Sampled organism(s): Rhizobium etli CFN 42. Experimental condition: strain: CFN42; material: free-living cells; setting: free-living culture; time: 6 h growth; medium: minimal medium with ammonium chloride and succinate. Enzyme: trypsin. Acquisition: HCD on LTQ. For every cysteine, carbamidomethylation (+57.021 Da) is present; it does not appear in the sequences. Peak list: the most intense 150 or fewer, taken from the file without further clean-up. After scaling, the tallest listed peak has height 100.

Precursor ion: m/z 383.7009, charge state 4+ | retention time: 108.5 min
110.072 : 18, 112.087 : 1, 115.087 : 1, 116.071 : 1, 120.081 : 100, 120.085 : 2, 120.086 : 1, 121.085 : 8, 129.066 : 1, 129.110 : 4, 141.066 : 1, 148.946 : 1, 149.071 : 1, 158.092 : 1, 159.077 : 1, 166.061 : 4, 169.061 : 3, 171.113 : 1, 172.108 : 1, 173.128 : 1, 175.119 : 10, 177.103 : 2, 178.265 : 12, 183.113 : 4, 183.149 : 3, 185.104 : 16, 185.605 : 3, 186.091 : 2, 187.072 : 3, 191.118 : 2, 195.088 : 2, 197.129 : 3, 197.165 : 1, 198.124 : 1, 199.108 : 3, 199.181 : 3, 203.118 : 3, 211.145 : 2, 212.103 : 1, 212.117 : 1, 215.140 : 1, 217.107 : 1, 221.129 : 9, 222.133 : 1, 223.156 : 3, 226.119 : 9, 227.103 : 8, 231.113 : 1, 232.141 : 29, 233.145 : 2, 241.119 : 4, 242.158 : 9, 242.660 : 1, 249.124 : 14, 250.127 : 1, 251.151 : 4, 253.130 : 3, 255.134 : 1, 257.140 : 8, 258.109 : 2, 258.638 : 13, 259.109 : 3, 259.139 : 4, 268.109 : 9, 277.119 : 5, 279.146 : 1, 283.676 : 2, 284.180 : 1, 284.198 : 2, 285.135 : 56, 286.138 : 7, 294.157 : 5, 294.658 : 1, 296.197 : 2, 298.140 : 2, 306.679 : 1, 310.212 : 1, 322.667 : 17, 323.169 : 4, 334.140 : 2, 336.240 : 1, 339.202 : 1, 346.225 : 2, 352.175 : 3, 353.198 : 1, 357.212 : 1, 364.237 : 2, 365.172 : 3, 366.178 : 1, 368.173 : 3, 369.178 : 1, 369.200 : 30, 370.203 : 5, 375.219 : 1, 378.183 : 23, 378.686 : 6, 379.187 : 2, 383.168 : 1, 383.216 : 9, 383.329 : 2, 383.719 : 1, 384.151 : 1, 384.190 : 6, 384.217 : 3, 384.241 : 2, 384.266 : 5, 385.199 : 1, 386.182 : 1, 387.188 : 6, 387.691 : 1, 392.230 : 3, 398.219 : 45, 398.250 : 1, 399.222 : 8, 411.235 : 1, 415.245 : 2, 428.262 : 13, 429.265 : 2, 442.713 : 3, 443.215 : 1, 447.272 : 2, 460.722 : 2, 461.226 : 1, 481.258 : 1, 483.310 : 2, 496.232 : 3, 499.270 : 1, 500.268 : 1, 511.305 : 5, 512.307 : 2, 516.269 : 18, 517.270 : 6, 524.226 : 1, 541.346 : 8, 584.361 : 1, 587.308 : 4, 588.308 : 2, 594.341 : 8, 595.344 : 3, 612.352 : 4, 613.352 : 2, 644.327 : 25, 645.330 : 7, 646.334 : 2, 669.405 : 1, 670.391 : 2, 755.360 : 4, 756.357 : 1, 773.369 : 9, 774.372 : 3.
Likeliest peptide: FHIITFEGAFHGR
Match probability: 0.99
PTMs: none
Elemental formula: C73H102N20O17
Mass error: +0.9 ppm
Cleavages seen: 11 of 12
Source protein: Acetylornithine aminotransferase (argD, Q2KCV1)
Position in protein: 122-134
Residues whose order the peaks leave open: F1-H2
Explained peaks:
y1 175.119
y2 232.141
y3 369.200
y3 2+ 185.104
y4 516.269
y4 2+ 258.638
y5 587.308
y5 2+ 294.157
y6 644.327
y6 2+ 322.667
y7 773.369
y7 2+ 387.188
y8 2+ 460.722
b2 285.135
b3 398.219
b4 511.305
b5 612.352
b5 2+ 306.679
y1-NH3 158.092
y3-NH3 352.175
y7-H2O 755.360
y7-H2O 2+ 378.183
b5-H2O 594.341
a2 257.140
a4 483.310
int(GA) 129.066
int(EG-CO) 159.077
int(EG-H2O) 169.061
int(EG) 187.072
int(HG) 195.088
int(IT-H2O) 197.129
int(IT) 215.140
int(TF-CO) 221.129
int(HI-CO) 223.156
int(TF-H2O) 231.113
int(TF) 249.124
int(HI) 251.151
int(EGA) 258.109
int(FE-H2O) 259.109
int(FE) 277.119
int(FEG) 334.140
int(HII) 364.237
Imm-H 110.072
Imm-R-NH3 112.087
Imm-F 120.081
Imm-F M+1 121.085
y3 2+ M+1 185.605
int(TF-CO) M+1 222.133
y2 M+1 233.145
int(TF) M+1 250.127
y4 2+ M+1 259.139
b2 M+1 286.138
y5 2+ M+1 294.658
y6 2+ M+1 323.169
y3 M+1 370.203
y7-H2O 2+ M+1 378.686
y7-H2O 2+ M+2 379.187
y7 2+ M+1 387.691
b3 M+1 399.222
y8 2+ M+1 461.226
b4 M+1 512.307
y4 M+1 517.270
y5 M+1 588.308
b5-H2O M+1 595.344
b5 M+1 613.352
y6 M+1 645.330
y6 M+2 646.334
y7 M+1 774.372